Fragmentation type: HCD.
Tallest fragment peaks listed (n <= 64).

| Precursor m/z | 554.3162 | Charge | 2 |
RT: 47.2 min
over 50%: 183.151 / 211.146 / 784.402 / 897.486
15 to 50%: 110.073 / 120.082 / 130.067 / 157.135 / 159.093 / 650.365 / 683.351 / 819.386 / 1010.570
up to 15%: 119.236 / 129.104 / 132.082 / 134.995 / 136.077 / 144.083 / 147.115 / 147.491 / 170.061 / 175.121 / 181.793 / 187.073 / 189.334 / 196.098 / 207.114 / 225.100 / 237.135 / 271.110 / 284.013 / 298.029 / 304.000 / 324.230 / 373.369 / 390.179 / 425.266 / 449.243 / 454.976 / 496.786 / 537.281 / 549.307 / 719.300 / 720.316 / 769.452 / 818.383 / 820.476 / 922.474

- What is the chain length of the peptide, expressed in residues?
  Residues: 9.

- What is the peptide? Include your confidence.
  PLLTEEHLR 0.99

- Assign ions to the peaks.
  175.12: y(1); 425.27: y(3); 683.35: y(5); 784.40: y(6); 897.49: y(7); 449.24: y(7)(2+); 1010.57: y(8); 211.15: b(2); 324.23: b(3); 537.28: y(4)-NH3; 496.79: y(8)-H2O(2+); 183.15: a(2); 110.07: imm. H

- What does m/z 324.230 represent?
  mz=324.230; ion=b(3); description=the first 3 residues (PLL), charge 1+